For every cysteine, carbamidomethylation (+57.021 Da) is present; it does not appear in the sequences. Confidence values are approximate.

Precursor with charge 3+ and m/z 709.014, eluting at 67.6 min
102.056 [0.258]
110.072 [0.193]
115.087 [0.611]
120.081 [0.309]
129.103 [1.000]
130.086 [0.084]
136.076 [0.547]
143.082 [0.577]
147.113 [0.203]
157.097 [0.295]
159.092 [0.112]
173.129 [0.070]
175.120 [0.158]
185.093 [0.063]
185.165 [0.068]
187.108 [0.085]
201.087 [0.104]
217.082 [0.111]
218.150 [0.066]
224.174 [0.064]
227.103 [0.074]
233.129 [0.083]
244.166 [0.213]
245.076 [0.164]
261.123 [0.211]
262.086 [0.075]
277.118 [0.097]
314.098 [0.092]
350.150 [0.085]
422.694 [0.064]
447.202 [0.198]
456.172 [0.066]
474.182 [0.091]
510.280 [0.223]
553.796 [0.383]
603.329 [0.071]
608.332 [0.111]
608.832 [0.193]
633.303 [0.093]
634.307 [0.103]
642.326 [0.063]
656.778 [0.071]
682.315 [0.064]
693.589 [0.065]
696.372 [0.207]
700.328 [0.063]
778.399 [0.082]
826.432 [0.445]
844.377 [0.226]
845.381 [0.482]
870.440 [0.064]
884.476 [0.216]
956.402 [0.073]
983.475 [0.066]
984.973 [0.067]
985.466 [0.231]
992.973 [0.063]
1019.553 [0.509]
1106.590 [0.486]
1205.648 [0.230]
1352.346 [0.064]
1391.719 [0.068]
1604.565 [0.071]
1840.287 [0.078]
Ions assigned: 147.113 is y1 | 244.166 is y2 | 1019.553 is y9 | 510.280 is y9++ | 1106.590 is y10 | 553.796 is y10++ | 1205.648 is y11 | 603.329 is y11++ | 1391.719 is y12 | 696.372 is y12++ | 826.432 is y14++ | 143.082 is b2 | 474.182 is b5 | 129.103 is y1-H2O | 130.086 is y1-NH3 | 983.475 is y17-NH3++ | 456.172 is b5-H2O | 115.087 is a2 | 157.097 is int SP-CO | 185.093 is int SP | 187.108 is int VS | 201.087 is int AE | 217.082 is int ED-CO | 233.129 is int PY-CO | 245.076 is int ED | 261.123 is int PY | 350.150 is int YW | 447.202 is int PYW | 633.303 is int PYWVS | 102.056 is imm(E) | 136.076 is imm(Y) | 159.092 is imm(W)
Putative peptide: AAEDSPYWVSPAYSKTQPK - probable
Molecular formula: C97H141N23O31
Intensity explained: 68%
From protein: WD repeat-containing protein 70 (WDR70, Q9NW82)
Observed mass: 2124.020 Da

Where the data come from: Species sampled: Homo sapiens. Sample conditions: strain: K562; material: nuclear fraction; extract: total protein; method: nanoLC-MS/MS Q Exactive Plus, data-dependent. The proteins were cleaved with trypsin. The fragmentation method was HCD.